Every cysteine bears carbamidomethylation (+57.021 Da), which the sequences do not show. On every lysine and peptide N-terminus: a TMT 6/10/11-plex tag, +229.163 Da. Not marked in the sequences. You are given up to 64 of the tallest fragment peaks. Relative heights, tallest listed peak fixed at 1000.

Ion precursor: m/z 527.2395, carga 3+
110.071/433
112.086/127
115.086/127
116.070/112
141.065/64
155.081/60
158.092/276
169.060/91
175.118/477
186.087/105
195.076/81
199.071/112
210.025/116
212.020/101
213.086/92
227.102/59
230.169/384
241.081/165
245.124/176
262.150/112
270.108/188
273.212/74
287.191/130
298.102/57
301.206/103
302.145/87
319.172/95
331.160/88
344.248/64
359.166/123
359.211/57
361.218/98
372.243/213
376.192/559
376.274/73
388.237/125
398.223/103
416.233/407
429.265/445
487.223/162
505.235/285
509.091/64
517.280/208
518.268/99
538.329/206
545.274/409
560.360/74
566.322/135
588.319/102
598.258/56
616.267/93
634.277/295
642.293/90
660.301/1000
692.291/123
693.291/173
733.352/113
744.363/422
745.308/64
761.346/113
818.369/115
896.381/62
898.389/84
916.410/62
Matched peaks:
b4	660.301
y4	376.192
y1	175.118
b3	545.274
b2	416.233
whole tag	230.169
y6	634.277
y5	505.235
y1-17	158.092
a3	517.280
y2-17	245.124
y5-18	487.223
b1	287.191
R-17 immonium	112.086
a2	388.237
y4-17	359.166
b6	818.369
a5	733.352
b5	761.346
y2	262.150
int. GQ	186.087
b2-18	398.223
y3	319.172
y6-18	616.267
b4-18	642.293
y3-17	302.145
y7-17	745.308
Possible sequences:
#1 GEEDTGQEEGGSR - high
Elemental formula: C58[13C]4H99N18[15N]O29
Monoisotopic mass: 1578.6961 Da
Bond coverage: 12 of 12
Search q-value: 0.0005
Protein: E3 ubiquitin-protein ligase HUWE1 (HUWE1, Q7Z6Z7)
Location: 1300-1312
Neutral mass: 1578.697 Da
Order not fixed by the main ion series: none

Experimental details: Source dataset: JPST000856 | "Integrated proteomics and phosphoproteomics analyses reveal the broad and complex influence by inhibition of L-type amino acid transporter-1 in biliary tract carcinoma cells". The sample was taken from Homo sapiens. Sample details: strain: KKU-055; material: biliary tract cancer cells; extract: whole proteome. The digesting enzyme was trypsin. Which instrument? Q Exactive.